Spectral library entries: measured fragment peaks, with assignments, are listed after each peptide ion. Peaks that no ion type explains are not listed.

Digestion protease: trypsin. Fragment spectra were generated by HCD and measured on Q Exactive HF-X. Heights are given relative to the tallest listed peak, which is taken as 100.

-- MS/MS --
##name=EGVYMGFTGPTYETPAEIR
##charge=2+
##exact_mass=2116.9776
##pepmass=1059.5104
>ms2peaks
* 104.055, 6 <immonium M>
* 120.083, 7 <immonium F>
* 136.078, 37 <immonium Y>
* 175.122, 14 <y1>
* 187.074, 20 <b2>
* 258.148, 7 <a3>
* 267.120, 8 <internal YM-CO>
* 268.133, 8 <b3-H2O>
* 286.144, 46 <b3>
* 288.207, 26 <y2>
* 295.115, 10 <internal YM>
* 320.166, 8 <internal GVY>
* 352.137, 10 <internal YMG>
* 403.204, 10 <internal FTGP>
* 417.254, 6 <y3>
* 421.214, 11 <a4>
* 431.199, 28 <b4-H2O>
* 449.210, 19 <b4>
* 552.257, 12 <a5>
* 562.241, 11 <b5-H2O>
* 580.249, 8 <b5>
* 585.344, 58 <y5>
* 588.809, 6 <y10++>
* 619.263, 20 <b6-H2O>
* 686.395, 35 <y6>
* 756.347, 9 <a7>
* 784.339, 7 <b7>
* 815.438, 27 <y7>
* 835.404, 5 <y15++>
* 867.387, 9 <b8-H2O>
* 885.388, 7 <b8>
* 916.941, 7 <y16++>
* 924.408, 6 <b9-H2O>
* 978.504, 18 <y8>
* 1050.497, 6 <prec-H2O++>
* 1176.606, 70 <y10>
* 1233.629, 100 <y11>
* 1334.678, 84 <y12>
* 1481.750, 23 <y13>
* 1520.753, 6 <y14-H2O>
* 1538.771, 68 <y14>
* 1669.816, 17 <y15>
ID confidence: high

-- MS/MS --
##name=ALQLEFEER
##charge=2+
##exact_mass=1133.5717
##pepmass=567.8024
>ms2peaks
* 101.073, 60 <immonium Q>
* 102.057, 9 <immonium E>
* 120.083, 42 <immonium F>
* 157.136, 94 <a2>
* 175.122, 36 <y1>
* 185.131, 47 <b2>
* 304.166, 33 <y2>
* 313.191, 41 <b3>
* 433.210, 21 <y3>
* 466.733, 63 <y7-H2O++>
* 580.281, 59 <y4>
* 691.311, 13 <y5-H2O>
* 709.325, 70 <y5>
* 822.410, 100 <y6>
* 932.466, 7 <y7-H2O>
* 933.444, 22 <y7-NH3>
* 950.468, 50 <y7>
ID confidence: high

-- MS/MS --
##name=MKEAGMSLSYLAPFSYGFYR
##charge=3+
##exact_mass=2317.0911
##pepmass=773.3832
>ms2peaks
* 104.055, 12 <immonium M>
* 120.083, 7 <immonium F>
* 136.078, 23 <immonium Y>
* 169.100, 2 <internal AP>
* 173.131, 3 <internal SL-CO>
* 175.122, 4 <y1>
* 201.126, 3 <internal SL>
* 217.137, 17 <internal PF-CO>
* 219.083, 3 <internal MS>
* 223.111, 3 <internal SY-CO>
* 245.132, 10 <internal PF>
* 249.164, 2 <internal YL-CO>
* 251.106, 3 <internal SY>
* 260.145, 3 <b2>
* 277.159, 2 <internal YL>
* 314.155, 2 <internal PFS-H2O>
* 332.165, 4 <internal PFS>
* 364.193, 2 <internal LSY>
* 459.220, 2 <b9-H2O++>
* 460.230, 2 <b4>
* 485.259, 2 <y3>
* 509.751, 4 <y8-H2O++>
* 517.252, 3 <b5>
* 518.755, 31 <y8++>
* 542.279, 12 <y4>
* 554.274, 5 <y9++>
* 705.346, 10 <y5>
* 735.328, 2 <b7>
* 792.378, 29 <y6>
* 848.411, 3 <b8>
* 935.445, 5 <b9>
* 939.449, 17 <y7>
* 1019.474, 3 <y8-NH3>
* 1036.503, 100 <y8>
* 1098.511, 11 <b10>
* 1107.541, 21 <y9>
* 1211.599, 5 <b11>
* 1220.627, 5 <y10>
* 1282.638, 6 <b12>
ID confidence: high

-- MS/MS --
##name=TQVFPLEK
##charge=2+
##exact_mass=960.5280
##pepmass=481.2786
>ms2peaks
* 101.073, 11 <immonium Q>
* 120.083, 16 <immonium F>
* 129.104, 12 <y1-H2O>
* 130.088, 10 <y1-NH3>
* 147.115, 17 <y1>
* 183.152, 9 <internal PL-CO>
* 202.122, 6 <a2>
* 211.147, 10 <internal PL>
* 212.106, 11 <b2-H2O>
* 213.090, 3 <b2-NH3>
* 217.137, 2 <internal FP-CO>
* 219.152, 3 <internal VF-CO>
* 230.117, 83 <b2>
* 245.132, 4 <internal FP>
* 247.147, 4 <internal VF>
* 258.148, 15 <y2-H2O>
* 276.159, 21 <y2>
* 312.159, 3 <b3-NH3>
* 317.188, 3 <y5++>
* 329.186, 11 <b3>
* 340.192, 23 <internal PLE>
* 344.201, 5 <internal VFP>
* 389.245, 9 <y3>
* 421.749, 14 <y7-H2O++>
* 457.287, 2 <internal VFPL>
* 468.290, 5 <y4-H2O>
* 486.299, 100 <y4>
* 615.361, 6 <y5-H2O>
* 633.368, 44 <y5>
* 732.440, 48 <y6>
* 843.473, 14 <y7-NH3>
ID confidence: high

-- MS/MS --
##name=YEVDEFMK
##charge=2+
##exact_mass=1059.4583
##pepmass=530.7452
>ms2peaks
* 102.057, 3 <immonium E>
* 120.083, 9 <immonium F>
* 129.104, 11 <y1-H2O>
* 130.088, 4 <y1-NH3>
* 136.078, 100 <immonium Y>
* 147.115, 8 <y1>
* 265.122, 35 <a2>
* 278.157, 10 <y2>
* 293.117, 16 <b2>
* 344.150, 5 <internal EVD>
* 392.149, 5 <internal DEF>
* 425.227, 6 <y3>
* 491.218, 4 <internal VDEF>
* 554.271, 6 <y4>
* 669.299, 10 <y5>
* 768.369, 26 <y6>
* 879.403, 4 <y7-H2O>
* 897.417, 12 <y7>
ID confidence: high